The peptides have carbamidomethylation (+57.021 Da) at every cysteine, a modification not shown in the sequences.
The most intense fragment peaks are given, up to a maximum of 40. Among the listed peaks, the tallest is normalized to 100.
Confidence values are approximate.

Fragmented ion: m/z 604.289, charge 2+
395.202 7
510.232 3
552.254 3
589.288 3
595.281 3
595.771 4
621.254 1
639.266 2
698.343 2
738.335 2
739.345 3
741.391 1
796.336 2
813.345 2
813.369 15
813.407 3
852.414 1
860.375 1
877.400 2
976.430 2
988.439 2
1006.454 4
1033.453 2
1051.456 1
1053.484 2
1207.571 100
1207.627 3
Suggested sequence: SPERVEDYGR, probability 99%
PTMs: none | Elemental formula: C50H78N16O19 | Monoisotopic mass: 1206.5629 Da | Matched intensity: 86% | Backbone bonds with an ion: 6 of 9 | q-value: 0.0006 | Species: Mus musculus | Peptide ends: one end was not made by the enzyme
Fragment annotation: 395.202 is y(3) | 510.232 is y(4) | 552.254 is y(9)-NH3^2 | 595.281 is prec-H2O^2 | 595.771 is prec-NH3^2 | 621.254 is y(5)-H2O | 639.266 is y(5) | 698.343 is b(6) | 738.335 is y(6) | 796.336 is b(7)-NH3 | 813.369 is b(7) | 976.430 is b(8) | 1006.454 is y(8)-NH3 | 1033.453 is b(9) | 1207.571 is prec

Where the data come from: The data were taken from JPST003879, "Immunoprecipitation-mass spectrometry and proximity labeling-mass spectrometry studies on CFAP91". The sample analysed here came from Mus musculus. Sample conditions: method: nanoLC-MS/MS, timsTOF Pro. Proteins were cut into peptides with trypsin.